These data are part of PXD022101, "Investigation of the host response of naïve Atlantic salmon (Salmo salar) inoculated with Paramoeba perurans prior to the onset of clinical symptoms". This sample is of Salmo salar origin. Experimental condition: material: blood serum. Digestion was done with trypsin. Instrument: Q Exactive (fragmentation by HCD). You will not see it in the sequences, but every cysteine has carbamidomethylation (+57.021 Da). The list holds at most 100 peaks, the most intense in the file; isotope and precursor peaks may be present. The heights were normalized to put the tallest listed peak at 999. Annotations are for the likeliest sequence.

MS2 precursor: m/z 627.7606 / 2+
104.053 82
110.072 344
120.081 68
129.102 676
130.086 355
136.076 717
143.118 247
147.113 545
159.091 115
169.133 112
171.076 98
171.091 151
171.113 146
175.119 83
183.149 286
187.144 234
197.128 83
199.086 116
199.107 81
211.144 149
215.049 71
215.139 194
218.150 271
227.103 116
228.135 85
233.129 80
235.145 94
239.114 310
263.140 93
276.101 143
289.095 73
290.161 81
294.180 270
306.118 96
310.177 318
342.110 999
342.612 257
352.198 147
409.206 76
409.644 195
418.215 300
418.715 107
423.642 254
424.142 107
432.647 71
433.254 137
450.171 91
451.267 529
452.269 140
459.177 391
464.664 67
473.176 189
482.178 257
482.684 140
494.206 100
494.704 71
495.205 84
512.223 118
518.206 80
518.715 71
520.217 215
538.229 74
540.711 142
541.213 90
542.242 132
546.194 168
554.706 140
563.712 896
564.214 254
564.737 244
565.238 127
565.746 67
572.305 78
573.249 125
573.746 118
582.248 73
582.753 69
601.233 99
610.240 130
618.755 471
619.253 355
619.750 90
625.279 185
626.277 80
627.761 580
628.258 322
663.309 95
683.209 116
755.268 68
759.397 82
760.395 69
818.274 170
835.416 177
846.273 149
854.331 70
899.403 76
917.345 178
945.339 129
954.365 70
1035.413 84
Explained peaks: imm. Y = 136.076, y1-H2O = 129.102, p++ = 627.761, y1 = 147.113, p-H2O++ = 618.755, y1-NH3 = 130.086, p-H2O++ M+1 = 619.253, p++ M+1 = 628.258, y2 = 310.177, a9 = 917.345, a8 = 818.274, b8 = 846.273, b9 = 945.339, y9++ = 512.223, b7 = 683.209, p-H2O++ M+2 = 619.750, y4 = 572.305, b3 = 289.095
Suggested sequence: ACGAGLDYVYK with a calcium ion in place of two protons (+37.947 Da); the site is not settled (confidence 55%)